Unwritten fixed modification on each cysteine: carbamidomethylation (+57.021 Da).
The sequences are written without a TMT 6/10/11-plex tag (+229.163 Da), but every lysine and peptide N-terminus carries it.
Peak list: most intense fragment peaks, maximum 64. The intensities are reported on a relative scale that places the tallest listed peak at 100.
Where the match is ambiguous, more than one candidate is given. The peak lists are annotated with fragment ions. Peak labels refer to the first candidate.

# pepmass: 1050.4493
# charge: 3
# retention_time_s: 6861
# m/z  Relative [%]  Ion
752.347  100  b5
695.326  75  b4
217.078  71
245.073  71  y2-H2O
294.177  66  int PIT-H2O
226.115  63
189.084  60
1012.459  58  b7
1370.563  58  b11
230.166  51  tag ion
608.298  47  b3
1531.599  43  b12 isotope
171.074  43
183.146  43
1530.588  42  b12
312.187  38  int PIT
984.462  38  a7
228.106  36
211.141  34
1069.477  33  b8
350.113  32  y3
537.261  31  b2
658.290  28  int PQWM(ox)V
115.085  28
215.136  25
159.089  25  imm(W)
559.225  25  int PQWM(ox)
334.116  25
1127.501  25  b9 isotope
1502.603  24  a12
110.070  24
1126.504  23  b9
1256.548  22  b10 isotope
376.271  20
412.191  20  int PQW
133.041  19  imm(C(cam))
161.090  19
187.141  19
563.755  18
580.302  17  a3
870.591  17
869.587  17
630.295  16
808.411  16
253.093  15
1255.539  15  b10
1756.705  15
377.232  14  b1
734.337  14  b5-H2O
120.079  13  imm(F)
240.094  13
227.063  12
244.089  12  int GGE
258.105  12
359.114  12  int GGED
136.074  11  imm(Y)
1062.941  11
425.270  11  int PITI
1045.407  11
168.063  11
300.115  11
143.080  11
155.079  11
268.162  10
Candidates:
1. FCASGPYGGEDCPQWM(ox)VPITISTSED, probability 0.70
2. FCASGPYGGEDCPQW(ox)MVPITISTSED, probability 0.15
Protein: Puromycin-sensitive aminopeptidase (Npepps, Q11011); Position in protein: 527-552

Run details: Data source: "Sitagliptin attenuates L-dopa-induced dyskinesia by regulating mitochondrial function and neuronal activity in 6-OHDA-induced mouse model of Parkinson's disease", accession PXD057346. The biological material was derived from Mus musculus. Recorded for this sample: run type: fraction series; material: striatum; mixed conditions: vehicle + L-dopa and sitagliptin + L-dopa; fraction: fraction 03. Cleaved with trypsin. The peptide ions were fragmented by HCD; the mass spectrometer was Orbitrap Exploris 240.